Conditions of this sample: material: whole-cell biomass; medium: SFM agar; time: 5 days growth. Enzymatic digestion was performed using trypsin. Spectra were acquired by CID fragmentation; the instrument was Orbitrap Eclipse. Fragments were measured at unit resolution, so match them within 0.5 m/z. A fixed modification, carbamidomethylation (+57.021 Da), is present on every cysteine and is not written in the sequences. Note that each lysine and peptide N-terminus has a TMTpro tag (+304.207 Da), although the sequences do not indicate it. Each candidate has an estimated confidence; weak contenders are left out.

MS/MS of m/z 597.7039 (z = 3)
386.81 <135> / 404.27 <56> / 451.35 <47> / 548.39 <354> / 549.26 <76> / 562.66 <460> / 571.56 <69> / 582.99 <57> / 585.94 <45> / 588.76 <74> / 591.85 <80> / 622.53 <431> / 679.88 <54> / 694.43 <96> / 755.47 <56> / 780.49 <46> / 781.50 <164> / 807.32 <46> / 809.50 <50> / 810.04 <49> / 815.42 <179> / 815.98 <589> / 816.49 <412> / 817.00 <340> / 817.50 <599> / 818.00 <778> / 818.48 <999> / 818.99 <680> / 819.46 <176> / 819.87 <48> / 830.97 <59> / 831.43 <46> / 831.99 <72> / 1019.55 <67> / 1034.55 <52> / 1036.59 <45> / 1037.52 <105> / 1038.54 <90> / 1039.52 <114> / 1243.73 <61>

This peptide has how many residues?
11 residues in total.

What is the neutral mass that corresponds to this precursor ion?
By the relation M = (m/z − 1.00728) × 3, M is 1790.090 Da.

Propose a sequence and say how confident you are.
VIVRPSGTEPK
Reliability: near certain, 99%

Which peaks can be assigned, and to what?
622.53 = b9^2 | 548.39 = y2 | 386.81 = b4^2 or y8-H2O^3 | 694.43 = y10^2 | 591.85 = prec-H2O^3 | 549.26 = y2 13C | 1019.55 = y7 | 1243.73 = b9 | 404.27 = b1 | 755.47 = b4-NH3 | 451.35 = y1

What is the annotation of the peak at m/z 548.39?
m/z 548.39 is due to y2, that is, the last 2 residues (PK), charge 1+.

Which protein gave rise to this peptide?
Phospho-sugar mutase (J4032_04930, A0ABY3WJJ1), residues 503 to 513 (not unique: other genes encoding it, 1).

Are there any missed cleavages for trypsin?
None present.